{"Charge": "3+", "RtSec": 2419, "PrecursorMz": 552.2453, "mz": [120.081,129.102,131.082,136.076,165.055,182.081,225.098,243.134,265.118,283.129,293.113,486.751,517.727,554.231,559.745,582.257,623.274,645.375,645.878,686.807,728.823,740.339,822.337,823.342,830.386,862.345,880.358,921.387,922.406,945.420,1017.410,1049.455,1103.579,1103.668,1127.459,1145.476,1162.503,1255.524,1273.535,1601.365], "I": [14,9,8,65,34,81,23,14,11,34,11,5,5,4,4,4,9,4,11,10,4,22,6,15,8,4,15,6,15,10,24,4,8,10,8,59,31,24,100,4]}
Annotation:
mz,ion
182.081,y(1)
283.129,y(2)
225.098,b(2)
554.231,b(7)
880.358,b(9)
1017.410,b(10)
1145.476,b(11)
1273.535,b(12)
686.807,b(13)(2+)
265.118,y(2)-H2O
862.345,b(9)-H2O
1127.459,b(11)-H2O
1255.524,b(12)-H2O
136.076,Imm-Y
Putative peptide: HSAGGGSYYHQQVTY
Probability correct: 99%
Next best: nothing close
Modifications: none
Theoretical neutral mass: 1653.7172 Da
Precursor error: -1.9 ppm
Cleavages seen: 8 of 14
Measured neutral mass: 1653.714 Da

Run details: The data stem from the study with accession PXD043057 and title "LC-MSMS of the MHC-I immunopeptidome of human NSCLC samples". In terms of species, the sample is from Homo sapiens. Experimental condition: material: lung tumor tissue; clinical group: non-small cell lung carcinoma; extract: MHC class I immunoprecipitation (W6/32), eluted peptides. Data were acquired on peptides that had not been treated with a protease. Spectrometer: orbitrap.